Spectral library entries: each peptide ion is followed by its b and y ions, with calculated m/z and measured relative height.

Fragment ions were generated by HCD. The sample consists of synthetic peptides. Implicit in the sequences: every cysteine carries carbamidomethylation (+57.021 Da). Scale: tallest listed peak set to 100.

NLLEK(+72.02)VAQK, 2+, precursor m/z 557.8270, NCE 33
(147.113 36.7) [y1]
(228.134 44.2) [b2]
(275.171 11.1) [y2]
(341.218 15.6) [b3]
(346.208 35.1) [y3]
(387.721 1.8) [y6++]
(444.263 5.2) [y7++]
(445.277 20.4) [y4]
(470.261 2.1) [b4]
(484.774 1.8) [b8++]
(645.393 35.7) [y5]
(774.436 74.3) [y6]
(887.520 100.0) [y7]
(1000.604 2.9) [y8]

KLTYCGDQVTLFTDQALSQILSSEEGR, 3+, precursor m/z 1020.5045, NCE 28
(175.119 12.0) [y1]
(232.140 25.0) [y2]
(242.186 11.0) [b2]
(343.234 3.0) [b3]
(361.183 17.0) [y3]
(490.226 16.0) [y4]
(506.297 6.0) [b4]
(577.258 43.0) [y5]
(583.779 7.0) [b10++]
(640.321 6.0) [b11++]
(664.290 96.0) [y6]
(713.855 4.0) [b12++]
(764.379 5.0) [b13++]
(777.374 100.0) [y7]
(821.893 5.0) [b14++]
(838.376 6.0) [b7]
(885.922 3.0) [b15++]
(890.458 44.0) [y8]
(921.441 39.0) [b16++]
(966.435 7.0) [b8]
(977.983 5.0) [b17++]
(1018.516 35.0) [y9]
(1065.503 21.0) [b9]
(1085.528 3.0) [b19++]
(1105.548 73.0) [y10]
(1142.070 7.0) [b20++]
(1166.551 17.0) [b10]
(1218.632 39.0) [y11]
(1279.635 24.0) [b11]
(1289.670 17.0) [y12]
(1414.687 3.0) [b25++]
(1417.728 7.0) [y13]
(1426.703 12.0) [b12]
(1527.751 4.0) [b13]
(1532.755 3.0) [y14]
(1633.803 6.0) [y15]
(1642.778 6.0) [b14]
(1780.871 3.0) [y16]

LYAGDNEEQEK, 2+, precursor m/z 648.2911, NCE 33
(147.113 6.0) [y1]
(276.155 7.0) [y2]
(277.155 71.0) [b2]
(348.192 8.0) [b3]
(404.214 15.0) [y3]
(405.213 2.0) [b4]
(510.217 3.0) [y9++]
(533.257 17.0) [y4]
(591.749 4.0) [y10++]
(662.299 7.0) [y5]
(776.342 17.0) [y6]
(891.369 9.0) [y7]
(892.368 3.0) [b8]
(948.391 50.0) [y8]
(1019.428 100.0) [y9]
(1020.427 34.0) [b9]
(1182.491 12.0) [y10]

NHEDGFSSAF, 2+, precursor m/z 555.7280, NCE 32
(166.086 100.0) [y1]
(237.123 24.0) [y2]
(252.109 29.0) [b2]
(324.155 2.0) [y3]
(350.638 3.0) [b6++]
(381.152 16.0) [b3]
(394.154 2.0) [b7++]
(496.179 9.0) [b4]
(553.200 48.0) [b5]
(700.269 42.0) [b6]
(787.301 14.0) [b7]
(874.333 14.0) [b8]
(945.370 10.0) [b9]

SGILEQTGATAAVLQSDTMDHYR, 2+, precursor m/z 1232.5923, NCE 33
(175.119 26.0) [y1]
(258.145 56.0) [b3]
(338.182 23.0) [y2]
(371.229 15.3) [b4]
(475.241 100.0) [y3]
(500.271 11.3) [b5]
(590.268 11.7) [y4]
(729.378 11.3) [b7]
(822.356 36.6) [y6]
(1024.415 31.4) [y8]
(1100.558 9.8) [b12]
(1152.474 26.5) [y9]
(1265.558 64.1) [y10]
(1364.626 39.1) [y11]
(1435.663 26.3) [y12]
(1506.701 34.2) [y13]
(1607.748 39.7) [y14]
(1678.785 10.4) [y15]
(1735.807 25.5) [y16]
(1836.854 26.0) [y17]

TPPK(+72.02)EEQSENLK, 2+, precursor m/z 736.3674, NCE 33
(147.113 16.9) [y1]
(199.108 20.9) [b2]
(260.197 9.4) [y2]
(296.160 3.4) [b3]
(374.240 7.2) [y3]
(496.277 4.6) [b4]
(588.791 2.5) [y9++]
(590.314 8.3) [y5]
(625.319 2.3) [b5]
(637.317 37.0) [y10++]
(685.844 100.0) [y11++]
(718.373 4.7) [y6]
(847.416 11.1) [y7]
(882.420 1.5) [b7]
(976.458 18.9) [y8]
(1098.495 2.3) [b9]
(1176.574 11.5) [y9]
(1212.538 1.6) [b10]
(1273.627 74.3) [y10]

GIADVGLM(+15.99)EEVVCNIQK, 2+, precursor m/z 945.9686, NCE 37
(147.113 13.0) [y1]
(171.113 100.0) [b2]
(242.150 38.0) [b3]
(275.171 29.0) [y2]
(357.177 48.0) [b4]
(388.255 19.0) [y3]
(456.245 14.0) [b5]
(495.258 5.0) [y8++]
(502.298 32.0) [y4]
(513.267 10.0) [b6]
(626.351 4.0) [b7]
(662.329 72.0) [y5]
(761.397 46.0) [y6]
(825.397 5.0) [y14++]
(860.466 24.0) [y7]
(989.508 14.0) [y8]
(1118.551 17.0) [y9]
(1265.586 5.0) [y10]
(1435.692 5.0) [y12]
(1616.766 4.0) [b15]

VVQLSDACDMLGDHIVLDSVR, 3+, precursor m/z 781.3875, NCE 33
(175.119 42.7) [y1]
(199.144 44.8) [b2]
(327.203 70.4) [b3]
(361.219 71.3) [y3]
(440.287 7.2) [b4]
(476.246 29.0) [y4]
(555.799 5.1) [y10++]
(589.330 46.0) [y5]
(612.341 10.0) [y11++]
(677.861 13.6) [y12++]
(688.399 66.2) [y6]
(735.375 26.0) [y13++]
(801.483 31.8) [y7]
(815.390 24.3) [y14++]
(850.908 29.7) [y15++]
(908.422 16.8) [y16++]
(938.542 50.1) [y8]
(951.938 49.0) [y17++]
(1008.480 23.6) [y18++]
(1053.569 12.4) [y9]
(1110.590 100.0) [y10]
(1223.674 43.7) [y11]
(1354.715 18.3) [y12]
(1469.742 14.5) [y13]
(1629.772 7.4) [y14]

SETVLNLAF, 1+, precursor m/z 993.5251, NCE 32
(217.082 46.8) [b2]
(318.130 100.0) [b3]
(417.198 79.1) [b4]
(530.282 46.8) [b5]
(644.325 29.0) [b6]
(757.409 74.2) [b7]

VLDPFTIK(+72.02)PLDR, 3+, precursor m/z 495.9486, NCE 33
(175.119 35.6) [y1]
(213.160 8.3) [b2]
(250.645 7.7) [y4++]
(290.146 3.3) [y2]
(328.187 4.0) [b3]
(350.703 5.2) [y5++]
(403.230 8.1) [y3]
(425.239 1.8) [b4]
(500.283 100.0) [y4]
(572.308 2.7) [b5]
(673.356 6.3) [b6]
(700.399 36.6) [y5]
(786.440 2.5) [b7]
(813.483 8.6) [y6]
(914.531 9.6) [y7]
(1061.599 3.0) [y8]

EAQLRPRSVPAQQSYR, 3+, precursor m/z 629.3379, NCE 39
(175.119 66.7) [y1]
(201.087 6.7) [b2]
(329.146 15.6) [b3]
(338.182 8.9) [y2]
(425.214 48.9) [y3]
(426.246 20.0) [b7++]
(469.762 13.3) [b8++]
(519.296 13.3) [b9++]
(553.273 26.7) [y4]
(567.823 4.4) [b10++]
(596.315 2.2) [y10++]
(598.331 13.3) [b5]
(603.341 26.7) [b11++]
(644.841 53.3) [y11++]
(667.370 28.9) [b12++]
(681.331 33.3) [y5]
(722.892 6.7) [y12++]
(731.400 15.6) [b13++]
(752.369 46.7) [y6]
(774.916 13.3) [b14++]
(843.463 8.9) [y14++]
(849.421 100.0) [y7]
(856.447 6.7) [b15++]
(948.490 13.3) [y8]
(1035.522 13.3) [y9]

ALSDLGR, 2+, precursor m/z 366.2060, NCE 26
(175.119 3.0) [y1]
(185.128 13.0) [b2]
(232.140 3.0) [y2]
(345.224 33.0) [y3]
(460.251 9.0) [y4]
(547.283 100.0) [y5]
(660.367 4.0) [y6]

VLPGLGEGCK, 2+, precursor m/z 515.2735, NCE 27
(213.160 7.0) [b2]
(409.197 100.0) [y8++]
(465.739 2.0) [y9++]
(550.229 3.0) [y5]
(663.313 2.0) [y6]
(720.334 6.0) [y7]
(817.387 31.0) [y8]

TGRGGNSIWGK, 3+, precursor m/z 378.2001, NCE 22
(147.113 6.0) [y1]
(195.610 3.0) [y3++]
(204.134 15.0) [y2]
(252.152 4.0) [y4++]
(272.135 3.0) [b6++]
(295.668 3.0) [y5++]
(315.651 10.0) [b7++]
(372.199 26.0) [b4]
(390.214 100.0) [y3]
(429.220 4.0) [b5]
(487.762 2.0) [y9++]
(503.298 14.0) [y4]
(516.273 23.0) [y10++]
(543.263 13.0) [b6]
(590.330 11.0) [y5]
(630.295 42.0) [b7]
(743.379 5.0) [b8]